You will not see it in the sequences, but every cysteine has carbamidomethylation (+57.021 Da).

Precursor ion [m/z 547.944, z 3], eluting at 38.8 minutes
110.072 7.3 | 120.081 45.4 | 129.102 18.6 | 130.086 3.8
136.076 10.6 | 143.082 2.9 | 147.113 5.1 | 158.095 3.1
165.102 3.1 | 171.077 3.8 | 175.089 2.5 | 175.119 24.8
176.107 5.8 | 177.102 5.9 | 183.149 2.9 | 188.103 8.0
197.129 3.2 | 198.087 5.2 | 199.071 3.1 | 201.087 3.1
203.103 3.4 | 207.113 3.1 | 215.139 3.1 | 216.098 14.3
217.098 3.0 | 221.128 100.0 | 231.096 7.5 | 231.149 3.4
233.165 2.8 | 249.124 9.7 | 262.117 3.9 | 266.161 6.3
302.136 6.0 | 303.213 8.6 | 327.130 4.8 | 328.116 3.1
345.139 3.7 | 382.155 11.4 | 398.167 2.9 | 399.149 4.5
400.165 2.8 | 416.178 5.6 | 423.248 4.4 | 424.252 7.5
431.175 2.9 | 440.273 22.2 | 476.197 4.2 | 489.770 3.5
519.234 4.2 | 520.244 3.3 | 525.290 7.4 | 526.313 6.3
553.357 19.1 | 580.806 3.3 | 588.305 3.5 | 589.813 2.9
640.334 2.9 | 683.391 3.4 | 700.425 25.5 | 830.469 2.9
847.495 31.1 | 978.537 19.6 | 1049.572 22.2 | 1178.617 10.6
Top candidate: TFNTEAMFFIHKR (confidence 99%)
Modifications: none
Formula: C76H112N20O19S
Theoretical neutral mass: 1640.8133 Da
Explained intensity: 78%
Bonds covered: 11 of 12
Order not fixed by the main ion series: T1-F2
Interpreted peaks:
110.072 7.3 immonium H | 120.081 45.4 immonium F | 129.102 18.6 unknown | 130.086 3.8 unknown
136.076 10.6 unknown | 143.082 2.9 unknown | 147.113 5.1 unknown | 158.095 3.1 y1-NH3+
165.102 3.1 unknown | 171.077 3.8 unknown | 175.089 2.5 unknown | 175.119 24.8 y1+
176.107 5.8 unknown | 177.102 5.9 unknown | 183.149 2.9 unknown | 188.103 8.0 int NT-CO
197.129 3.2 unknown | 198.087 5.2 int NT-H2O | 199.071 3.1 unknown | 201.087 3.1 int EA
203.103 3.4 int TE-CO | 207.113 3.1 unknown | 215.139 3.1 unknown | 216.098 14.3 int NT
217.098 3.0 unknown | 221.128 100.0 a2+ | 231.096 7.5 int TE | 231.149 3.4 unknown
233.165 2.8 unknown | 249.124 9.7 b2+ | 262.117 3.9 int FN | 266.161 6.3 int HK
302.136 6.0 int TEA | 303.213 8.6 y2+ | 327.130 4.8 int NTE-H2O | 328.116 3.1 unknown
345.139 3.7 int NTE | 382.155 11.4 unknown | 398.167 2.9 unknown | 399.149 4.5 unknown
400.165 2.8 unknown | 416.178 5.6 int NTEA | 423.248 4.4 y3-NH3+ | 424.252 7.5 y6++
431.175 2.9 unknown | 440.273 22.2 y3+ | 476.197 4.2 unknown | 489.770 3.5 y7++
519.234 4.2 unknown | 520.244 3.3 unknown | 525.290 7.4 y8++ | 526.313 6.3 int FIHK
553.357 19.1 y4+ | 580.806 3.3 y9-H2O++ | 588.305 3.5 unknown | 589.813 2.9 y9++
640.334 2.9 y10++ | 683.391 3.4 unknown | 700.425 25.5 y5+ | 830.469 2.9 y6-NH3+
847.495 31.1 y6+ | 978.537 19.6 y7+ | 1049.572 22.2 y8+ | 1178.617 10.6 y9+

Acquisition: These are HCD spectra. Sample: chemically synthesised peptides.